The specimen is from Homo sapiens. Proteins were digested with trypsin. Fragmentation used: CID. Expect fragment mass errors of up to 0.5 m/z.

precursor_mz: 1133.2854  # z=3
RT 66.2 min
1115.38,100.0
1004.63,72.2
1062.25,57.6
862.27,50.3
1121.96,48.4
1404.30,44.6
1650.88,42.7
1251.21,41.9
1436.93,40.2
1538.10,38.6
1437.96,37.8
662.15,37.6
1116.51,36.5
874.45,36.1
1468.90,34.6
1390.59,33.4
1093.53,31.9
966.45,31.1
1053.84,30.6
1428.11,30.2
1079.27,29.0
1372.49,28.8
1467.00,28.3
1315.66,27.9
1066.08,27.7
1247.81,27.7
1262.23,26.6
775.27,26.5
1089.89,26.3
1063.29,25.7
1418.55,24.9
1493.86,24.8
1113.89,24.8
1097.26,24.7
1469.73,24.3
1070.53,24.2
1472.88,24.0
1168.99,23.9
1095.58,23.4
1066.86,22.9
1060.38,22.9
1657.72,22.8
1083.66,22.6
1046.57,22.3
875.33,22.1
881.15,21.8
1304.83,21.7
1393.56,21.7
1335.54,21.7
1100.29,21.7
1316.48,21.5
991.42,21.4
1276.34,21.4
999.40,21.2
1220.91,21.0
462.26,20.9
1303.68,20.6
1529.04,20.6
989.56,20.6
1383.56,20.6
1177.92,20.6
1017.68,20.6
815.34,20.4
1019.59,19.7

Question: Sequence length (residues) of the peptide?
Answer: 29 amino acid residues.

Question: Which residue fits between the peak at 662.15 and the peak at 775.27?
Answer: The residue mass of leucine or isoleucine (L/I) is 113.08, which matches the gap of 113.12.

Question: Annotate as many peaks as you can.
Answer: 462.26 y4 | 662.15 y6 | 775.27 y7 | 862.27 y8 | 874.45 y14^2 | 966.45 y16^2 | 1004.63 b16^2 | 1019.59 y26^3 | 1062.25 y10 or y27^3 | 1095.58 y28^3 | 1168.99 b19^2 | 1251.21 y21^2 | 1315.66 y22^2 | 1335.54 b12-H2O | 1372.49 y23^2 or y13-H2O | 1390.59 y13 | 1404.30 b24^2 | 1436.93 y24^2 | 1468.90 b25^2 | 1529.04 y26^2 | 1650.88 b15

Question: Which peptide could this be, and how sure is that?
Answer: {"NVQALEIELQSQLALK[TMT6plex]QSLEASLAETEGR": "confident, 99%"}

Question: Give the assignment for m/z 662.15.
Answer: Ion: y6. m/z: 662.15. Corresponds to the last 6 residues (AETEGR), charge 1+.

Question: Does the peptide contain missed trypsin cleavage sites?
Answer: After K16; 1 in total.